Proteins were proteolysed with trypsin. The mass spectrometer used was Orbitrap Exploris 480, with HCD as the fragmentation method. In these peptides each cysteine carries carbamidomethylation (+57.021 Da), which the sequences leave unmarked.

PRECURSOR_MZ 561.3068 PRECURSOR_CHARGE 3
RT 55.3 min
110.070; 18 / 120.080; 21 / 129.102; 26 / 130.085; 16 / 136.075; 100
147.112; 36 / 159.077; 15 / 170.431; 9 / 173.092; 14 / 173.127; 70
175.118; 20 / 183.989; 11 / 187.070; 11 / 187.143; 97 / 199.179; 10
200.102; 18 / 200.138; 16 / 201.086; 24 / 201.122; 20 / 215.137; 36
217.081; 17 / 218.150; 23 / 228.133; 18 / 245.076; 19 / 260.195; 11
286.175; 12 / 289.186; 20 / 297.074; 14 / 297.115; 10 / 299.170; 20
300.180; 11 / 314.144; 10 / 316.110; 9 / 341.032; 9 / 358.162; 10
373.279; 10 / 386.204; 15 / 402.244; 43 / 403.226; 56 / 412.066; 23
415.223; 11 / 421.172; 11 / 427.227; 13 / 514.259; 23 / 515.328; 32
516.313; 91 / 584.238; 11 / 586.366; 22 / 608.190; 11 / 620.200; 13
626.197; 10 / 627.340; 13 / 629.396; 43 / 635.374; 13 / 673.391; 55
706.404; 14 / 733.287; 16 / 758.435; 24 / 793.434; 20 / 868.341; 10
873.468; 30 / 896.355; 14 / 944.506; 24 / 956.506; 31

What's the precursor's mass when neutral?
1680.899 Da [(m/z − 1.00728) × 3].

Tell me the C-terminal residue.
Lysine [K].

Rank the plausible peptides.
SIAQNIVYSAFDIIK (99%)

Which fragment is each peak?
120.080 immonium F
129.102 y1-H2O
130.085 y1-NH3
136.075 immonium Y
147.112 y1
173.127 a2
187.143 y3++
201.122 b2
260.195 y2
314.144 internal AQN
373.279 y3
421.172 internal SAFD
427.227 internal IAQN
514.259 b5
627.340 b6
635.374 y5
706.404 y6
793.434 y7
956.506 y8

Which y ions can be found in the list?
y1, y2, y3, y5, y6, y7 and y8.

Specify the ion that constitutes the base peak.
m/z 136.075 is assigned as immonium Y, that is, the immonium ion of tyrosine.